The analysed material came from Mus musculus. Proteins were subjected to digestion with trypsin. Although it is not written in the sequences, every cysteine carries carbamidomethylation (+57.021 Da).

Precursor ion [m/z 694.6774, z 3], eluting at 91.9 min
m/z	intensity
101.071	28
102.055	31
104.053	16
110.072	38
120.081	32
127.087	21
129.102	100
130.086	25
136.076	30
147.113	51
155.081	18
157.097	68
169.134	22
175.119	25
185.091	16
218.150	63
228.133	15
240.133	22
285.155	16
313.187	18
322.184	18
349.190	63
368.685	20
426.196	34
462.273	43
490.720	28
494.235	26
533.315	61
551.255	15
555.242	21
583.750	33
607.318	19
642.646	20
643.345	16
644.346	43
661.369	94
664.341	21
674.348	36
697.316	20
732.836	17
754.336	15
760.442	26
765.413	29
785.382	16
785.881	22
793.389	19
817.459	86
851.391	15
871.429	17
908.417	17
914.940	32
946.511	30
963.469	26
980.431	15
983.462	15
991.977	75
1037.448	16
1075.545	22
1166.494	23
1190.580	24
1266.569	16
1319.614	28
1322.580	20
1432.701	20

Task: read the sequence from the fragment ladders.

With a charge of 3+, the precursor at m/z 694.6774 amounts to 2081.010 Da as a neutral molecule.

The y series is read from the C-terminus and starts from water plus a proton (19.018):
y1 147.113: +128.095 = K
y2 218.150: +71.037 = A
y3 349.190: +131.040 = M
y4 462.273: +113.083 = L/I
y5 533.315: +71.042 = A
y6 661.369: +128.054 = Q
y7 760.442: +99.073 = V
y8 817.459: +57.017 = G
y10 1075.545: +258.086 = a gap consistent with E + E
y11 1190.580: +115.035 = D
y12 1319.614: +129.034 = E
y13 1432.701: +113.087 = L/I
Interval from the last y ion to the full peptide (MH+): 649.32 = a stretch that the mass alone does not identify

b ladder, starting at 1.007 for a proton, read from the N-terminus:
b ion 157.097: +156.090 = a gap consistent with R, or G + V
b ion 1322.580: +1165.483 = a stretch that the mass alone does not identify

Across the two ladders, b 157.097 to the complement of y 1432.701: 493.23 = a stretch that the mass alone does not identify

So far the sequence reads [156.090][493.23]LED[258.086]GVQALMAK, with masses in place of the unread parts. Mass does not tell L from I, so L stands for either.

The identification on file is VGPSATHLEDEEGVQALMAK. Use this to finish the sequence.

Gap 156.090 -> VG (156.090)
Gap 493.23 -> PSATH (493.228)
Gap 258.086 -> EE (258.085)
Peptide mass: 2081.010 Da (calculated).

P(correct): 99%
Interpreted peaks:
* 101.071 = imm Q
* 102.055 = imm E
* 104.053 = imm M
* 110.072 = imm H
* 127.087 = internal GP-28
* 129.102 = a2
* 130.086 = y1-17
* 147.113 = y1
* 155.081 = internal GP
* 157.097 = b2
* 185.091 = internal PS
* 218.150 = y2
* 228.133 = internal VQ
* 285.155 = internal GVQ
* 313.187 = internal QAL
* 349.190 = y3
* 462.273 = y4
* 494.235 = internal PSATH
* 533.315 = y5
* 607.318 = internal PSATHL
* 642.646 = y18^3+
* 644.346 = y6-17
* 661.369 = y6
* 760.442 = y7
* 785.382 = y14^2+
* 785.881 = y14^2+ isotope
* 817.459 = y8
* 871.429 = y16^2+
* 914.940 = y17^2+
* 963.469 = y18^2+
* 983.462 = y19-17^2+
* 991.977 = y19^2+
* 1075.545 = y10
* 1190.580 = y11
* 1319.614 = y12
* 1322.580 = b13
* 1432.701 = y13